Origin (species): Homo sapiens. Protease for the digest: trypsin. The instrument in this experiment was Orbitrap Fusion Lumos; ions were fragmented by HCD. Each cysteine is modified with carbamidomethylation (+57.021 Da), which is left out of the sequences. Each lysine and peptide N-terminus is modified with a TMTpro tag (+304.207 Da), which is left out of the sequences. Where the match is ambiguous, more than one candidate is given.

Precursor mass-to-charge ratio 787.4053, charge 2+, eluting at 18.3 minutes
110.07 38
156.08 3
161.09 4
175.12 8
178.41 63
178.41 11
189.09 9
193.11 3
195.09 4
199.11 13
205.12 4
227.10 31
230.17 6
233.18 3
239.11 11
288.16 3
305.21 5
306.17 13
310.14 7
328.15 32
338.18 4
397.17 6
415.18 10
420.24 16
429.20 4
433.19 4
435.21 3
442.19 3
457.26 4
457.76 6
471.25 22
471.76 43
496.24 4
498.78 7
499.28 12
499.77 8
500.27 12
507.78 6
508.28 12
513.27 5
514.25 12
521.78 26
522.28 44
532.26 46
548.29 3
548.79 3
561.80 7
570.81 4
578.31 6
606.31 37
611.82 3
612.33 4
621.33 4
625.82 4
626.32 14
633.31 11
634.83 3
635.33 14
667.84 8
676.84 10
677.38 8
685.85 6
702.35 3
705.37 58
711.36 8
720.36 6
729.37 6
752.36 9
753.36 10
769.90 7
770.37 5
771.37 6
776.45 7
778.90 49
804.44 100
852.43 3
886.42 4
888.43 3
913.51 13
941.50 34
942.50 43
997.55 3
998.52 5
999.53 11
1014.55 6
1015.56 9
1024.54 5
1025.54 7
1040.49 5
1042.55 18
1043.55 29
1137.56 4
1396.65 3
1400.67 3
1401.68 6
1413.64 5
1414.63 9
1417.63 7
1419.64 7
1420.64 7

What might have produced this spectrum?
1) N(deam)GEVVHTPETSV, probability 0.99

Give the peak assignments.
205.12 (y2), 306.17 (y3), 435.21 (y4), 532.26 (y5), 633.31 (y6), 770.37 (y7), 420.24 (b1), 606.31 (b3), 705.37 (b4), 804.44 (b5), 941.50 (b6), 471.25 (b6 2+), 1042.55 (b7), 521.78 (b7 2+), 634.83 (b9 2+), 288.16 (y3-H2O), 514.25 (y5-H2O), 752.36 (y7-H2O), 1024.54 (b7-H2O), 625.82 (b9-H2O 2+), 578.31 (a3), 677.38 (a4), 776.45 (a5), 913.51 (a6), 1014.55 (a7), 161.09 (internal TS-CO), 189.09 (internal TS), 199.11 (internal TP), 227.10 (internal PE), 239.11 (internal HT), 310.14 (internal TPE-H2O), 328.15 (internal TPE), 338.18 (internal VHT), 415.18 (internal PETS), 429.20 (internal TPET), 110.07 (imm(H)), 305.21 (tag ion)

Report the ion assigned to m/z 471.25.
The peak at m/z 471.25 comes from b6 2+, that is, the first 6 residues (NGEVVH), charge 2+.